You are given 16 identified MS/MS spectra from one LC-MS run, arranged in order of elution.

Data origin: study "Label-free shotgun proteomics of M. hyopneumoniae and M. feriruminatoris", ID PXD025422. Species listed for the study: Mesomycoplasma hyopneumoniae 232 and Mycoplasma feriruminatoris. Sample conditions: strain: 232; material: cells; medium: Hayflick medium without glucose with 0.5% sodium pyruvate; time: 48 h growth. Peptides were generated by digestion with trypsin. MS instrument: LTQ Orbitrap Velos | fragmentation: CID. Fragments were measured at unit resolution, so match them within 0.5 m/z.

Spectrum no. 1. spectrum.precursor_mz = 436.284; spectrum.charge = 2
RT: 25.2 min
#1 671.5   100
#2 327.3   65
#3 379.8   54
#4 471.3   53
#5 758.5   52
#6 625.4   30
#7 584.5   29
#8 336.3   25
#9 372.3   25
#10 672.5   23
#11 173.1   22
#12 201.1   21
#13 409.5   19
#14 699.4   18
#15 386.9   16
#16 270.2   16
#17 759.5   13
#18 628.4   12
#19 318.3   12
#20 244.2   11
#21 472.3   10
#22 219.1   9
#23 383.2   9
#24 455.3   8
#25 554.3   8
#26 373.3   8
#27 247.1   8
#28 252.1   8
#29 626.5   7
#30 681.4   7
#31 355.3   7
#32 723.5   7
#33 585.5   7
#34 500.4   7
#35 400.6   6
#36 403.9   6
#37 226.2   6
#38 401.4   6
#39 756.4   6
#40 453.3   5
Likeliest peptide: ISSLVKPK
P(correct): 99%
Other candidates: none found
Modifications: none; Taxon: Mesomycoplasma hyopneumoniae
Fragment assignments: y6 (671.5), y6-H2O²⁺ (327.3), y7²⁺ (379.8), y4 (471.3), y7 (758.5), y5 (584.5), y6²⁺ (336.3), y3 (372.3), y6 13C (672.5), a2 (173.1), b2 (201.1), b3-H2O (270.2), y7 13C (759.5), b6 (628.4), y2 (244.2), y4 13C (472.3), b4-H2O (383.2), y3 13C (373.3), y3-NH3 (355.3), y5 13C (585.5), b5 (500.4), y2-H2O (226.2), y4-H2O (453.3)

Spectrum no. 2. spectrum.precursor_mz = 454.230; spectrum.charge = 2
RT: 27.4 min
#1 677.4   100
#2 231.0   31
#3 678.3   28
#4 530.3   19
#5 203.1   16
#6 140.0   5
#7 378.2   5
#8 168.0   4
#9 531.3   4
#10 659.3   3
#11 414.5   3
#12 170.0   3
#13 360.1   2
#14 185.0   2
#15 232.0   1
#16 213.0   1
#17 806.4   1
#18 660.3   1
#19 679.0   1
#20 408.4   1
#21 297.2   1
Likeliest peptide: TEFSPQAK
P(correct): 90%
Other candidates: none found
Modifications: none; Taxon: Mesomycoplasma hyopneumoniae
Fragment assignments: y6 (677.4), b2 (231.0), y6 13C (678.3), y5 (530.3), a2 (203.1), b3 (378.2), y5 13C (531.3), y6-H2O (659.3), b3-H2O (360.1), b2-H2O (213.0)

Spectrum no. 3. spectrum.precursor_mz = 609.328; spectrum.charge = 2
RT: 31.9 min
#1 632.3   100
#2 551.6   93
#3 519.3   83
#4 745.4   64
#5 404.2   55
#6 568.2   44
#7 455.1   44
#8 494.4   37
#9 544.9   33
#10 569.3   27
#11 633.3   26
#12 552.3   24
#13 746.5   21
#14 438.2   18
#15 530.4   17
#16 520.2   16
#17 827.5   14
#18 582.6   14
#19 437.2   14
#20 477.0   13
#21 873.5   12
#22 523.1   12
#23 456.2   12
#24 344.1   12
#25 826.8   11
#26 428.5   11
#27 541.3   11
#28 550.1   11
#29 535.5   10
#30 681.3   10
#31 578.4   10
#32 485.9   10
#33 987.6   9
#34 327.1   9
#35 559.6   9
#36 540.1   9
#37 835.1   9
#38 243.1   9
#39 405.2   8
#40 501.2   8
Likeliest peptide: ETNQLLDTKR
P(correct): 99%
Other candidates: none found
Modifications: none; Taxon: Mesomycoplasma hyopneumoniae
Fragment assignments: y5 (632.3), y4 (519.3), y6 (745.4), y3 (404.2), b5-H2O (568.2), b4-H2O (455.1), y8²⁺ (494.4), y9²⁺ (544.9), y5 13C (633.3), y6 13C (746.5), y4 13C (520.2), y7²⁺ (437.2), y7 (873.5), b6-H2O (681.3), y8 (987.6), b3-H2O (327.1), y3 13C (405.2), y4-H2O (501.2)

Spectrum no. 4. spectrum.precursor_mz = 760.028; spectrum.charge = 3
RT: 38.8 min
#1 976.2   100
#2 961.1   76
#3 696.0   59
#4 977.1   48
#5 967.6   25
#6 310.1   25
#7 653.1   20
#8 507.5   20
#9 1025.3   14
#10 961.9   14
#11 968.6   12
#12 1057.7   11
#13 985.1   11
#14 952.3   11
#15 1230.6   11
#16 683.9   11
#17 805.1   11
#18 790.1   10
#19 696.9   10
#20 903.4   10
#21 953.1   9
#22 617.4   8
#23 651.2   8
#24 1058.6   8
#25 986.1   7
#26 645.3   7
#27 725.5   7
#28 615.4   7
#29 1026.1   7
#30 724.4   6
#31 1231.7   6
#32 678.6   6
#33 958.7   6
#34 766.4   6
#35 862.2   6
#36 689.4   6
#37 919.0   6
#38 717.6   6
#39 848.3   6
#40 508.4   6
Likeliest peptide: QTKPEVQYASDQHINNDYK
P(correct): 90%
Other candidates: none found
Modifications: none; Taxon: Mesomycoplasma hyopneumoniae
Fragment assignments: b17-H2O²⁺ (976.2), y16²⁺ (961.1), y2 (310.1), y5 or y11²⁺ (653.1), y17²⁺ (1025.3), b18-H2O²⁺ (1057.7), b17²⁺ (985.1), y16-H2O²⁺ or y16-NH3²⁺ (952.3), y17³⁺ (683.9), y7 (903.4), y10²⁺ (617.4), y12-H2O²⁺ (725.5), b11-H2O²⁺ (615.4), y6 (766.4), y18³⁺ (717.6), y14²⁺ (848.3)

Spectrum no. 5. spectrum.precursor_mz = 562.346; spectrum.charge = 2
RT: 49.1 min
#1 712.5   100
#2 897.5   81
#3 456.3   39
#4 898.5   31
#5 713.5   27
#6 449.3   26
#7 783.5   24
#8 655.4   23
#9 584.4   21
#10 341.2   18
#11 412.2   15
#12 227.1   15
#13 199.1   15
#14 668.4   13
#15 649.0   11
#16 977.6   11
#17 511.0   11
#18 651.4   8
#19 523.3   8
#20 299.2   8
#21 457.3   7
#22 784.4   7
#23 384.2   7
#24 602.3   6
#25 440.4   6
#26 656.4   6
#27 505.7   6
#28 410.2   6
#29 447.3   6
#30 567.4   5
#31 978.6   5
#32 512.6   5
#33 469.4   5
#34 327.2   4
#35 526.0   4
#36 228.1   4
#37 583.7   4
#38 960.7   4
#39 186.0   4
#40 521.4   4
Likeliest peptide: LINAGAQPLVK
P(correct): 99%
Other candidates: none found
Modifications: none; Taxon: Mesomycoplasma hyopneumoniae
Fragment assignments: y7 (712.5), y9 (897.5), y4 (456.3), y9 13C (898.5), y7 13C (713.5), y9²⁺ (449.3), y8 (783.5), y6 (655.4), y5 (584.4), b3 (341.2), b4 (412.2), b2 (227.1), a2 (199.1), b7 (668.4), b10 (977.6), b7-NH3 (651.4), b6-NH3 (523.3), y4 13C (457.3), y8 13C (784.4), a4 (384.2), y6 13C (656.4), y5-NH3 (567.4), b10 13C (978.6), b5 (469.4), b10-NH3 (960.7)

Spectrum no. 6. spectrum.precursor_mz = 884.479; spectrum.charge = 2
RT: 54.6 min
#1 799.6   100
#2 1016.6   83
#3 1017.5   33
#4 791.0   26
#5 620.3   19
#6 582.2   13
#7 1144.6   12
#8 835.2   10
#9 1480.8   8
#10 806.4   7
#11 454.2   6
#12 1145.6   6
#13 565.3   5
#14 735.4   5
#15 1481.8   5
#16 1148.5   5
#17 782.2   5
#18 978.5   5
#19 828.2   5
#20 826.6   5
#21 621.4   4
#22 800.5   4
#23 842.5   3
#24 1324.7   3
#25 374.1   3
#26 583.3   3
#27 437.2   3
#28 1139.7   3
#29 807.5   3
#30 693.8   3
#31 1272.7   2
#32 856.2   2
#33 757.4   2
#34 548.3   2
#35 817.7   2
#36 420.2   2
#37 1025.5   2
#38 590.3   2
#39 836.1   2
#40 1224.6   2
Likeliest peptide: VAPNNQKPIADFVAQR
P(correct): 99%
Other candidates: none found
Modifications: none; Taxon: Mesomycoplasma hyopneumoniae
Fragment assignments: y14²⁺ (799.6), y9 (1016.6), y9 13C (1017.5), y5 (620.3), y10 (1144.6), y15²⁺ (835.2), y7 (806.4), y10 13C (1145.6), b11 (1148.5), y5 13C (621.4), y3 (374.1), y7 13C (807.5), y12²⁺ (693.8), y11 (1272.7)

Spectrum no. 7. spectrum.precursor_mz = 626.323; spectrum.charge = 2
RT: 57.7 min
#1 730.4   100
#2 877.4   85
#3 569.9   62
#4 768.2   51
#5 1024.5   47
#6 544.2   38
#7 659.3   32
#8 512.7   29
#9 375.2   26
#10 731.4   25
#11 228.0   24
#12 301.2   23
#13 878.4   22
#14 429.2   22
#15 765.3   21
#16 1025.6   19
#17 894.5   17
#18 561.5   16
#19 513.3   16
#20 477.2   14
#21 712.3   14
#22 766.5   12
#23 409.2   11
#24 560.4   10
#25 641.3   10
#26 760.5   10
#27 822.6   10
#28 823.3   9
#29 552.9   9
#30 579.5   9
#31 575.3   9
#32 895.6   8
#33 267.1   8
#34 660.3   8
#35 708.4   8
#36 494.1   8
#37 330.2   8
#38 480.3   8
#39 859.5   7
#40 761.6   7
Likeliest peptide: INFFADDKPGK
P(correct): 99%
Other candidates: none found
Modifications: none; Taxon: Mesomycoplasma hyopneumoniae
Fragment assignments: y7 (730.4), y8 (877.4), y10²⁺ (569.9), y9 (1024.5), y5 (544.2), y6 (659.3), y9²⁺ (512.7), b3 (375.2), y7 13C (731.4), b2 (228.0), y3 (301.2), y8 13C (878.4), y4 (429.2), y9 13C (1025.6), y7-H2O (712.3), y6-H2O (641.3), b7 (823.3), b5-H2O (575.3), y6 13C (660.3), b6 (708.4), y6²⁺ (330.2), y8-H2O (859.5)

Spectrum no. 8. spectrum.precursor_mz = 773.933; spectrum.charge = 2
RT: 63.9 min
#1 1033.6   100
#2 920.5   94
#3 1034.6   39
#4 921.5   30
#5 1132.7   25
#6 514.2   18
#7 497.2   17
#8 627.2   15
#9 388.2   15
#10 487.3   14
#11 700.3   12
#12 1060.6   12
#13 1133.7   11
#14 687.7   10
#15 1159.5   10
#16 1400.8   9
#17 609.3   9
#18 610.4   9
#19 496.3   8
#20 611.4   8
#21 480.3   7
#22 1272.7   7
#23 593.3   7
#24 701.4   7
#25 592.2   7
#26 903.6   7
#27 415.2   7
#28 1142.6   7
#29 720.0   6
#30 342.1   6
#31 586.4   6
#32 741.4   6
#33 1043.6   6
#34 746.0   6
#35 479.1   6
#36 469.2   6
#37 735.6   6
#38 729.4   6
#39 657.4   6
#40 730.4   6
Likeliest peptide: TANQVIYGNVVLQK
P(correct): 99%
Other candidates: none found
Modifications: none
Fragment assignments: y9 (1033.6), y8 (920.5), y9 13C (1034.6), y8 13C (921.5), y10 (1132.7), b5 (514.2), b5-NH3 (497.2), b6 (627.2), y3 (388.2), y4 (487.3), y6 (700.3), b10 (1060.6), y10 13C (1133.7), y12²⁺ (687.7), b11 (1159.5), b13 (1400.8), b6-H2O (609.3), b5-H2O (496.3), b12 (1272.7), y6 13C (701.4), y8-NH3 (903.6), b4 (415.2), b11-NH3 (1142.6), y5 (586.4), b10-NH3 (1043.6), y4-H2O (469.2)

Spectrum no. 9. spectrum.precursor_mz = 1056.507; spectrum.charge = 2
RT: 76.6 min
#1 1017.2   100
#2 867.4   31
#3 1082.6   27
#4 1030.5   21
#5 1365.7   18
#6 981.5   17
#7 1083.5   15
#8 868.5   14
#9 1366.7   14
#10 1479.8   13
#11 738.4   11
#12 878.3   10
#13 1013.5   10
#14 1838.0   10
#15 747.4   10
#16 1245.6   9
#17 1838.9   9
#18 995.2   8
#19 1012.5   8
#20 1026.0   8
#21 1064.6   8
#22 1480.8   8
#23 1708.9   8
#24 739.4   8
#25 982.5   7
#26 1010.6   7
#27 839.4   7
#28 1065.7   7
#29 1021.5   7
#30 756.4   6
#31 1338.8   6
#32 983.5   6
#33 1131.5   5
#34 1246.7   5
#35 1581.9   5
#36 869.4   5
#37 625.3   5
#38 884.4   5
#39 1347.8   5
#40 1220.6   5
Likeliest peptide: RAYFSLENTPWNTQEQK
P(correct): 99%
Other candidates: none found
Modifications: none; Taxon: Mesomycoplasma hyopneumoniae
Fragment assignments: b7 (867.4), b9 (1082.6), y8 (1030.5), b11 (1365.7), b8 (981.5), b9 13C (1083.5), b7 13C (868.5), b11 13C (1366.7), b12 (1479.8), b6 (738.4), y8-NH3 (1013.5), b15 (1838.0), y6 (747.4), y10 (1245.6), b15 13C (1838.9), y8-H2O (1012.5), b9-H2O (1064.6), b12 13C (1480.8), b14 (1708.9), b8 13C (982.5), a7 (839.4), y9 (1131.5), y10 13C (1246.7), b5 (625.3), b11-H2O (1347.8)

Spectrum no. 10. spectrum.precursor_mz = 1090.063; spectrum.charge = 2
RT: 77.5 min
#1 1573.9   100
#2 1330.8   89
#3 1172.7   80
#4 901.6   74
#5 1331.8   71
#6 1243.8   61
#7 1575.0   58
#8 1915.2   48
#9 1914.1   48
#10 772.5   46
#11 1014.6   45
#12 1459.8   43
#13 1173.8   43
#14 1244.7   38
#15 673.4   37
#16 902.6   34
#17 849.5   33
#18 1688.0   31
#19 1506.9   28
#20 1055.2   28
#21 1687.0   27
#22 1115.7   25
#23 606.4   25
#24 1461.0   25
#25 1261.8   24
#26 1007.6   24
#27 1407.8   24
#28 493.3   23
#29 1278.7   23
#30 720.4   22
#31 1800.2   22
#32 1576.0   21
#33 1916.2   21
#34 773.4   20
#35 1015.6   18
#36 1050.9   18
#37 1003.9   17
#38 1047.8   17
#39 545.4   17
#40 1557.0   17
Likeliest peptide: HQNLINESAGTIEVQLEQR
P(correct): 99%
Other candidates: none found
Modifications: none; Taxon: Mesomycoplasma hyopneumoniae
Fragment assignments: y14 (1573.9), y12 (1330.8), y10 (1172.7), y7 (901.6), y12 13C (1331.8), y11 (1243.8), y14 13C (1575.0), y17 13C (1915.2), y17 (1914.1), y6 (772.5), y8 (1014.6), y13 (1459.8), y10 13C (1173.8), y11 13C (1244.7), y5 (673.4), y7 13C (902.6), b7 (849.5), y15 13C (1688.0), b14 (1506.9), y15 (1687.0), y9 (1115.7), b5 (606.4), y13 13C (1461.0), b12-NH3 (1261.8), b9 (1007.6), b13 (1407.8), b4 (493.3), b12 (1278.7), b6 (720.4), y16 (1800.2), y6 13C (773.4), y8 13C (1015.6), y4 (545.4)

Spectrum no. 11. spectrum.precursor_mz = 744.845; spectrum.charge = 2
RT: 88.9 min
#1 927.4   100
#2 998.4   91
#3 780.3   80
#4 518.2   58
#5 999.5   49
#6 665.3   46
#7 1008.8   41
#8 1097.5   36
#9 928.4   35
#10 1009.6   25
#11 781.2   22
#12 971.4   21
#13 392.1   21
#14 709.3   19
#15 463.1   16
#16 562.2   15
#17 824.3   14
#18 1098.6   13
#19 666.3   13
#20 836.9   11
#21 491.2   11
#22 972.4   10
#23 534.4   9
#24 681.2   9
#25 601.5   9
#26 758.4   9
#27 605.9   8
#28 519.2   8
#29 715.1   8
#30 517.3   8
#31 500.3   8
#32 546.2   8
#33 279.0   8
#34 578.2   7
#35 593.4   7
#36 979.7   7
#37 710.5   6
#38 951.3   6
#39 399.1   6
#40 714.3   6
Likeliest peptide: YDIVAFDFPGC(+57.02)GK
P(correct): 99%
Other candidates: none found
Modifications: carbamidomethylation on C11; Taxon: Mesomycoplasma hyopneumoniae
Fragment assignments: y8 (927.4), y9 (998.4), y7 (780.3), y5 (518.2), y9 13C (999.5), y6 (665.3), y10 (1097.5), y8 13C (928.4), y7 13C (781.2), b8 (971.4), b3 (392.1), b6 (709.3), a4 (463.1), b5 (562.2), b7 (824.3), y10 13C (1098.6), y6 13C (666.3), b4 (491.2), b8 13C (972.4), a5 (534.4), y11²⁺ (605.9), y5 13C (519.2), b2 (279.0), b6 13C (710.5)

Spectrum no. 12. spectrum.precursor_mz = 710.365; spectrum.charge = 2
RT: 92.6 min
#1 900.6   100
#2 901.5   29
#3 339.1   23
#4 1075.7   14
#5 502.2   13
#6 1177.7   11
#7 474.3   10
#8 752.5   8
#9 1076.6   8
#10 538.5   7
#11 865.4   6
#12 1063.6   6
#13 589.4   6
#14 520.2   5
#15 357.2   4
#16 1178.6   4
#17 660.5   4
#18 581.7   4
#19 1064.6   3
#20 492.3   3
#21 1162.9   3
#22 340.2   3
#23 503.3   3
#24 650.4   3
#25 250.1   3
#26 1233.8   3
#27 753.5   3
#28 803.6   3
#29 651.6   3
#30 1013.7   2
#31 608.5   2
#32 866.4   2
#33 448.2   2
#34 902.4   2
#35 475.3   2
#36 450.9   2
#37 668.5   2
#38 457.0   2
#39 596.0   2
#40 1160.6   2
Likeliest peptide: EINYPDWLEIK
P(correct): 99%
Other candidates: none found
Modifications: none; Taxon: Mesomycoplasma hyopneumoniae
Fragment assignments: y7 (900.6), y7 13C (901.5), b3-H2O (339.1), b4-H2O (502.2), y9 (1177.7), y8 (1063.6), b4 (520.2), b3 (357.2), y9 13C (1178.6), y8 13C (1064.6), a4 (492.3), y7²⁺ (450.9)

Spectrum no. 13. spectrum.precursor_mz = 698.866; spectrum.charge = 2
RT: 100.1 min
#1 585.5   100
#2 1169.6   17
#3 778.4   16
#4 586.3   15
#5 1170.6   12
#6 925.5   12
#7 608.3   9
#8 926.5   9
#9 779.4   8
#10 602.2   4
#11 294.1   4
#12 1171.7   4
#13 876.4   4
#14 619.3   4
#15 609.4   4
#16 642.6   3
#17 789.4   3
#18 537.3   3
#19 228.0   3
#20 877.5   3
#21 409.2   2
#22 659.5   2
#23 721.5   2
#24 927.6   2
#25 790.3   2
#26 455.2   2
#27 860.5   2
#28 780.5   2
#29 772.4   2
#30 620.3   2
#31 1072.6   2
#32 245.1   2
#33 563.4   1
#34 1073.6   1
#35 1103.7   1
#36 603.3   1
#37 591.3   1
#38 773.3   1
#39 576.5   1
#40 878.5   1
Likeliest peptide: LNPFFGIAQDFK
P(correct): 99%
Other candidates: none found
Modifications: none; Taxon: Mesomycoplasma hyopneumoniae
Fragment assignments: y10²⁺ (585.5), y10 (1169.6), y7 (778.4), y10 13C (1170.6), y8 (925.5), y5 (608.3), y8 13C (926.5), y7 13C (779.4), b5-NH3 (602.2), y2 (294.1), b5 (619.3), y5 13C (609.4), y11²⁺ (642.6), b7 (789.4), y4 (537.3), b2 (228.0), y3 (409.2), y6 (721.5), b7 13C (790.3), b4-NH3 (455.2), b7-NH3 (772.4), b5 13C (620.3), b5-NH3 13C (603.3)

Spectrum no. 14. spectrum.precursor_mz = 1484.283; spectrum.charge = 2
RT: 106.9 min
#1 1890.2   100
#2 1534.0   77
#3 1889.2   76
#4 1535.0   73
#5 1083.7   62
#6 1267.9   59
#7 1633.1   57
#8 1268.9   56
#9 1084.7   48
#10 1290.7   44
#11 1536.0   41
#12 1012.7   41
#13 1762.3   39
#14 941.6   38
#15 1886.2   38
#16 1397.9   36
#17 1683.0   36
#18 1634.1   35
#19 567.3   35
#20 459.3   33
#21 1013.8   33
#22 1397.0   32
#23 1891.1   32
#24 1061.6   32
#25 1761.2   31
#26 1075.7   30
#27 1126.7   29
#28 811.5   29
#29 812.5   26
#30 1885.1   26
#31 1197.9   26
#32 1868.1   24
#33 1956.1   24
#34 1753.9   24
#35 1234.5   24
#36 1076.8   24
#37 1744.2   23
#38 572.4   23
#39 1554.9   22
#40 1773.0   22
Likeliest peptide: EGSDLTLVTYGAQVHEAIAAIQQLPNTK
P(correct): 90%
Other candidates: none found
Modifications: none; Taxon: Mesomycoplasma hyopneumoniae
Fragment assignments: y18 13C (1890.2), y14 (1534.0), y18 (1889.2), y14 13C (1535.0), y10 (1083.7), y12 (1267.9), y15 (1633.1), y12 13C (1268.9), y10 13C (1084.7), y9 (1012.7), y16 13C (1762.3), y8 (941.6), b16-H2O (1683.0), y15 13C (1634.1), y4 (459.3), y9 13C (1013.8), y13 (1397.0), b10-H2O (1061.6), y16 (1761.2), y21²⁺ (1126.7), y7-NH3 (811.5), b18 (1885.1), b18-NH3 (1868.1), b19 (1956.1), b17-H2O (1753.9), y16-NH3 (1744.2), y5 (572.4), b15-NH3 (1554.9)

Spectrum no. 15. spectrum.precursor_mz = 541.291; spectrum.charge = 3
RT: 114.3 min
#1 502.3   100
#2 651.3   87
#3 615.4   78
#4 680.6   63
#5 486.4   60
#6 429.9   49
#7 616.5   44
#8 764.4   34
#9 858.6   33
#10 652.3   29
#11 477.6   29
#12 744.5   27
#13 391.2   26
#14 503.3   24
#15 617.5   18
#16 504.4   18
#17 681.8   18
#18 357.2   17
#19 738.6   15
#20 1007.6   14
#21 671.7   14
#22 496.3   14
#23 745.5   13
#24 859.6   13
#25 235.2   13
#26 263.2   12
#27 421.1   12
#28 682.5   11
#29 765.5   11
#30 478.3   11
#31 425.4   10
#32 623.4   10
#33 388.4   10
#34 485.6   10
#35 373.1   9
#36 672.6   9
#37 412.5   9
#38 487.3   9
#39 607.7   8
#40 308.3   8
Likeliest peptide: DFQFIINEINQIK
P(correct): 99%
Other candidates: none found
Modifications: none; Taxon: Mesomycoplasma hyopneumoniae
Fragment assignments: y4 (502.3), b5 (651.3), y5 (615.4), y11²⁺ (680.6), y8²⁺ (486.4), y7²⁺ (429.9), b6 (764.4), y7 (858.6), b5 13C (652.3), y6 (744.5), b3 (391.2), y4 13C (503.3), b12²⁺ (738.6), b8 (1007.6), y6 13C (745.5), y7 13C (859.6), a2 (235.2), b2 (263.2), b6 13C (765.5), y3 (388.4), y5²⁺ (308.3)

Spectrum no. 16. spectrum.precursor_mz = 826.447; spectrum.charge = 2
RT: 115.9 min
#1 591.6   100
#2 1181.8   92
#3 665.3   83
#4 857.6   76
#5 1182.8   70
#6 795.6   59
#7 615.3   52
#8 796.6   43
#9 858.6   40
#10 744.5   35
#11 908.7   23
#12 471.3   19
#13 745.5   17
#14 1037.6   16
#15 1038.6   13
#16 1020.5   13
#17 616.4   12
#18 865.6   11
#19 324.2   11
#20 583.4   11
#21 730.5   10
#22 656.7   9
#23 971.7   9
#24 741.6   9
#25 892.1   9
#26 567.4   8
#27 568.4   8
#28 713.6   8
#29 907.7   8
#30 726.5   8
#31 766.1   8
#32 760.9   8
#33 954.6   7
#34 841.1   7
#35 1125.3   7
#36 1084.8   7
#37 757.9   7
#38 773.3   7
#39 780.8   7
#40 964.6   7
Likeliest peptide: (-17.03)-QIVFPNILEPELEK
P(correct): 90%
Other candidates: none found
Modifications: cyclisation to pyroglutamate on the N-terminus; Taxon: Mesomycoplasma hyopneumoniae
Fragment assignments: y10²⁺ (591.6), y10 (1181.8), y11²⁺ (665.3), y7 (857.6), y10 13C (1182.8), b7 (795.6), y5 (615.3), y7 13C (858.6), y6 (744.5), b8 (908.7), b4 (471.3), y6 13C (745.5), b9 (1037.6), b9 13C (1038.6), y5 13C (616.4), b3 (324.2), y6-H2O (726.5), y9 (1084.8)